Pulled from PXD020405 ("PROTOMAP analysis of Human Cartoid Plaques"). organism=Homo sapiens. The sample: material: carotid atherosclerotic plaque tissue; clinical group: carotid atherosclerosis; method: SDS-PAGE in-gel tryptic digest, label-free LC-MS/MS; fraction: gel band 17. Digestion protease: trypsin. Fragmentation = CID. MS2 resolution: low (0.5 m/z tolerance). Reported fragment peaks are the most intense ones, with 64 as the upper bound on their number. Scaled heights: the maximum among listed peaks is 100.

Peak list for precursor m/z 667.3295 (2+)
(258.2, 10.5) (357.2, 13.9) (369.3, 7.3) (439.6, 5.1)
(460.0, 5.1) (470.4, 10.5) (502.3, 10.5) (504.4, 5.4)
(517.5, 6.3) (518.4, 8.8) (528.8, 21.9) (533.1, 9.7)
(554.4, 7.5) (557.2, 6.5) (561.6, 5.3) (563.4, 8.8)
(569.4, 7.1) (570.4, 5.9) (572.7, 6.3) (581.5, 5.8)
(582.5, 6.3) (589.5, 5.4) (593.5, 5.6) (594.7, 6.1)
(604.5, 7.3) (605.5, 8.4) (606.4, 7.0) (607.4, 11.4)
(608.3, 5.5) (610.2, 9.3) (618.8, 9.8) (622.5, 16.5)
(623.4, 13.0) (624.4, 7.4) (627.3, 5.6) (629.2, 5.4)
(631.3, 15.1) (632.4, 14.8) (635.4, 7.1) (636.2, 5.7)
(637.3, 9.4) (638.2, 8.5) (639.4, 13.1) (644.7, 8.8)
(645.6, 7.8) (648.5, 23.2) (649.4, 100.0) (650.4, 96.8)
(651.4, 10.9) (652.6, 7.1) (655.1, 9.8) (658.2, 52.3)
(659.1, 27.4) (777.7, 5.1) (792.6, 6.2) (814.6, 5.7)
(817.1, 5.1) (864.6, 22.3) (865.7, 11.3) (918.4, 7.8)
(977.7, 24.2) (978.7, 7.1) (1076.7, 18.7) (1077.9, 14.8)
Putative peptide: PC[Carbamidomethyl]VISQEIMEK (confidence 99%)
Precursor mass error: +2.0 ppm; Intensity explained: 36%; Cleavages seen: 5 of 10; Protein match: Complement factor H-related protein 2 (CFHR2, P36980); Location: 206-216; Taxon: Homo sapiens
Identified fragments:
- b2, 258.2
- b3, 357.2
- b4, 470.4
- y4-H2O, 502.3
- y5, 649.4
- prec-H2O 2+, 658.2
- b7, 814.6
- y7, 864.6
- y7 isotope, 865.7
- y8, 977.7
- y8 isotope, 978.7
- y9, 1076.7
- y9 isotope, 1077.9